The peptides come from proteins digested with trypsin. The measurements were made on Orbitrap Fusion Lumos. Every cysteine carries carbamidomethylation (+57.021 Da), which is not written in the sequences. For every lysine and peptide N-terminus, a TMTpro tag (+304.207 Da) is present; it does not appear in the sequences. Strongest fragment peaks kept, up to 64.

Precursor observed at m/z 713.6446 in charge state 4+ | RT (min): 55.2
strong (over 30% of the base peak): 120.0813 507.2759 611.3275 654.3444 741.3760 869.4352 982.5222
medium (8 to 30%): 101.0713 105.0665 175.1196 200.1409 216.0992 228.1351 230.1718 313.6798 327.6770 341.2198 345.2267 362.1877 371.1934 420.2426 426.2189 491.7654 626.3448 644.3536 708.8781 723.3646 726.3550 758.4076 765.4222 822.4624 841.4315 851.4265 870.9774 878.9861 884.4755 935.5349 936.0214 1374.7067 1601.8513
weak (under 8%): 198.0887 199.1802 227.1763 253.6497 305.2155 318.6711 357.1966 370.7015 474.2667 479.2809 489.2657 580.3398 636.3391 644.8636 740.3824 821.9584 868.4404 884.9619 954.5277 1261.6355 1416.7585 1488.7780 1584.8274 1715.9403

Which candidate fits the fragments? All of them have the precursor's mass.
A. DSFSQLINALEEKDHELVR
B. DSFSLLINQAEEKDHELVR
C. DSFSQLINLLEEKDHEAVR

Candidate C. b and y ions that find a matching peak: 10 for A, 6 for B and 18 for C.

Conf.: very high
Ion assignments: y1 = 175.1196 | y3 = 345.2267 | y4 = 474.2667 | y5 = 611.3275 | y6 = 726.3550 | y8²⁺ = 644.3536 | y9 = 1416.7585 | y9²⁺ = 708.8781 | y10²⁺ = 765.4222 | y11²⁺ = 821.9584 | y12²⁺ = 878.9861 | y13²⁺ = 935.5349 | b1 = 420.2426 | b2 = 507.2759 | b3 = 654.3444 | b4 = 741.3760 | b5 = 869.4352 | b6 = 982.5222 | b2-H2O = 489.2657 | b3-H2O = 636.3391 | b4-H2O = 723.3646 | b5-H2O = 851.4265 | a2 = 479.2809 | a3 = 626.3448 | a6 = 954.5277 | internal-SQ-H2O = 198.0887 | internal-LI-CO = 199.1802 | internal-IN-CO = 200.1409 | internal-SQ = 216.0992 | internal-LI = 227.1763 | internal-IN = 228.1351 | internal-LIN = 341.2198 | imm Q = 101.0713 | imm F = 120.0813 | whole tag = 305.2155